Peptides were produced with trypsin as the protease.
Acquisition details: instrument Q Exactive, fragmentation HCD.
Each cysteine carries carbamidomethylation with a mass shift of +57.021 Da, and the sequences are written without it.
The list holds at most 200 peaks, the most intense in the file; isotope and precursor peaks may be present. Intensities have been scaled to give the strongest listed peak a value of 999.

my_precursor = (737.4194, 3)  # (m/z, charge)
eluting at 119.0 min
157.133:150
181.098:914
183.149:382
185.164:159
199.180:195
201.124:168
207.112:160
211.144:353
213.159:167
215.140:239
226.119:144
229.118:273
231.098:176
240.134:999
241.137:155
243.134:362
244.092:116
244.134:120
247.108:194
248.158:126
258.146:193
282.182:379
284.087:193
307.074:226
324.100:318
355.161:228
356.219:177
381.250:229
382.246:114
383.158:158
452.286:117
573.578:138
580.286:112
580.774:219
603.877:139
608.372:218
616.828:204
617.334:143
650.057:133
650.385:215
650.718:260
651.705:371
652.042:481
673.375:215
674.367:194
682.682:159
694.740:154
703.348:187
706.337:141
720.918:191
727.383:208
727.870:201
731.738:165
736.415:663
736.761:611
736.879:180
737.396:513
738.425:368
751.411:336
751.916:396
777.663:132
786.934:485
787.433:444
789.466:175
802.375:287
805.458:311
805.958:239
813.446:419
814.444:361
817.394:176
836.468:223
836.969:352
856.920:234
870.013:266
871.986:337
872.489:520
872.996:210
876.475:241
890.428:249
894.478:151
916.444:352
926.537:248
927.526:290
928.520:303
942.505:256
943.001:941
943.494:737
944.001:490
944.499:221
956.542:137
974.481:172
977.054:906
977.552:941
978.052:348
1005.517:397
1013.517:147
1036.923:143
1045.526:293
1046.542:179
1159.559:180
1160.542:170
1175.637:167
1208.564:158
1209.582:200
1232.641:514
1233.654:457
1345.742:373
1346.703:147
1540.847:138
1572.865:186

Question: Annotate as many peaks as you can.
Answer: 248.158 -> y2 +TK; 876.475 -> y8; 1005.517 -> y9 +E; 1175.637 -> y11 +GL; 1232.641 -> y12 +G; 616.828 -> y12 2+; 1345.742 -> y13 +I; 673.375 -> y13 2+; 751.411 -> y15 2+ +GV; 1572.865 -> y16 +A; 786.934 -> y16 2+; 836.468 -> y17 2+ +V; 871.986 -> y18 2+ +A; 928.520 -> y19 2+ +L; 977.054 -> y20 2+ +P; 651.705 -> y20 3+; 258.146 -> b2 +EK; 240.134 -> b2-H2O; 731.738 -> precursor-NH3 3+; 282.182 -> int(PLA); 381.250 -> int(PLAV); 452.286 -> int(PLAVA); 241.137 -> b2-H2O iso1; 617.334 -> y12 2+ iso1; 652.042 -> y20 3+ iso1; 751.916 -> y15 2+ iso1; 787.433 -> y16 2+ iso1; 836.969 -> y17 2+ iso1; 872.489 -> y18 2+ iso1; 872.996 -> y18 2+ iso2; 977.552 -> y20 2+ iso1; 978.052 -> y20 2+ iso2; 1233.654 -> y12 iso1

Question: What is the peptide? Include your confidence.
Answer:
1. EKPLAVAGVIGGLESGIKENTK, 99%